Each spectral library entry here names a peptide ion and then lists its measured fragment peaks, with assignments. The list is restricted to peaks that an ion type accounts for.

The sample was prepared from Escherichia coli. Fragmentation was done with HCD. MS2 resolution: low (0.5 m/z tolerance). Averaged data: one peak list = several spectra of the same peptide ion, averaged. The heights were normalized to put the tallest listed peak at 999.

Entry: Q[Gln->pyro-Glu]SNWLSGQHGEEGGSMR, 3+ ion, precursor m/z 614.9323
[313.23,138] (b(3)), [480.33,895] (y(9)++), [482.14,175] (b(4)-NH3), [499.23,360] (b(4)), [507.28,149] (y(5)), [572.79,255] (y(11)++),
[609.29,201] (p-H2O+++), [636.31,157] (y(6)), [673.04,999] (y(13)++), [822.35,565] (y(8)), [823.35,226] (y(8) iso1), [959.42,252] (y(9))
Estimated confidence: 0.99